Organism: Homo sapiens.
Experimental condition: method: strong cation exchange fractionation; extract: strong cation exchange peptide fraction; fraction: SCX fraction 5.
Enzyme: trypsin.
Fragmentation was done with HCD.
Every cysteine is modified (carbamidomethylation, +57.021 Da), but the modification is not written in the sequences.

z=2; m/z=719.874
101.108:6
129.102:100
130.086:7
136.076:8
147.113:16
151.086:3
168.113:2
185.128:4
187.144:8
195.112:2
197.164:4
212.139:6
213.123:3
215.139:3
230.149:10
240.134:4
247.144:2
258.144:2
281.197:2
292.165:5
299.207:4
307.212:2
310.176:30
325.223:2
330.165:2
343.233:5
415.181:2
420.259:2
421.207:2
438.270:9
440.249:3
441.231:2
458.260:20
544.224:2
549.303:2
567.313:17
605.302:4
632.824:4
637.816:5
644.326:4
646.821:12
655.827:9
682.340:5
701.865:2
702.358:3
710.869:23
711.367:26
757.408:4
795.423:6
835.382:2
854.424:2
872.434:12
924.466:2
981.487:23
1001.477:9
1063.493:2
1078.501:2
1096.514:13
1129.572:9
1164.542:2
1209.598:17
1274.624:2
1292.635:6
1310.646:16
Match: KTLDGELDEKYK 99%
Molecular formula: C63H103N15O23; Theoretical neutral mass: 1437.7351 Da; Intensity explained: 93%; Protein match: Laminin subunit beta-1 (LAMB1, P07942); Location: 1688-1699; Taxon: Homo sapiens; Measured neutral mass: 1437.733 Da
Fragment ions: a1 at 101.108, y1-H2O at 129.102, y1-NH3 at 130.086, imm Y at 136.076, y1 at 147.113, TL-CO internal at 187.144, b2-H2O at 212.139, b2-NH3 at 213.123, TL internal at 215.139, b2 at 230.149, EK-H2O internal at 240.134, EK internal at 258.144, y2-H2O at 292.165, y2 at 310.176, b3-H2O at 325.223, TLD internal at 330.165, b3 at 343.233, LDGE internal at 415.181, y3-H2O at 420.259, EKY internal at 421.207, y3 at 438.270, b4-H2O at 440.249, b4-NH3 at 441.231, b4 at 458.260, y4-H2O at 549.303, y4 at 567.313, y10++ at 605.302, b11-H2O++ at 637.816, b6 at 644.326, b11++ at 646.821, y11++ at 655.827, y5 at 682.340, precursor-H2O++ at 710.869, precursor-NH3++ at 711.367, b7 at 757.408, y6 at 795.423, b8-H2O at 854.424, b8 at 872.434, y7 at 924.466, y8 at 981.487, b9 at 1001.477, y9-H2O at 1078.501, y9 at 1096.514, b10 at 1129.572, y10 at 1209.598, b11-H2O at 1274.624, b11 at 1292.635, y11 at 1310.646